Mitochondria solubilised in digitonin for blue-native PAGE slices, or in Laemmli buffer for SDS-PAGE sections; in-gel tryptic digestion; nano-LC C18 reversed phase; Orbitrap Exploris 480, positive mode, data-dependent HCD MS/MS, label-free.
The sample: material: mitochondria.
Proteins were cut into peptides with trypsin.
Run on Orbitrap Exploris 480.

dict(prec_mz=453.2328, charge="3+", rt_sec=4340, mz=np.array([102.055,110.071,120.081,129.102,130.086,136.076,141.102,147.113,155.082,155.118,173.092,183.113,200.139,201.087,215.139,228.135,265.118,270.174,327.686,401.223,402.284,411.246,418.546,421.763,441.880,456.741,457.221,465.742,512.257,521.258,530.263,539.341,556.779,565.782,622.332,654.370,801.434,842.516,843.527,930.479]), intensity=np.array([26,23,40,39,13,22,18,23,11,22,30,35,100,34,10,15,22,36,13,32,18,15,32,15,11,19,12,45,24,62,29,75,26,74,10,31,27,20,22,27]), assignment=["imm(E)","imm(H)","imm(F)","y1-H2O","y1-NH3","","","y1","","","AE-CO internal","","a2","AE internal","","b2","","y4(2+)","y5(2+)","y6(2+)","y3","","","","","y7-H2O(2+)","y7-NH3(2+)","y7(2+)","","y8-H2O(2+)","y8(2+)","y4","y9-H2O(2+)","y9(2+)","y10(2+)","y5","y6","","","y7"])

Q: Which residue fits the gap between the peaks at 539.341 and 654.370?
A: gap=115.029; residue=aspartate (D); residue mass=115.027

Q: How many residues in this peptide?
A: The peptide is 11 residues long.

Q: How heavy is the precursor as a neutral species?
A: Subtract 1.00728 from the m/z and multiply the result by 3: 1356.677 Da.

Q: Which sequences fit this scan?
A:
1. NLAEEFDHRVK (99%)

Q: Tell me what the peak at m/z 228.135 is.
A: m/z 228.135 is labelled b2, which refers to the first 2 residues (NL), charge 1+.

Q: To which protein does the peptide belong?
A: Mitochondrial import inner membrane translocase subunit TIM50 (TIM50, Q02776), residues 350 to 360.

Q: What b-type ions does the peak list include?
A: b2.

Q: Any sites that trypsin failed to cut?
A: 1, namely after R9.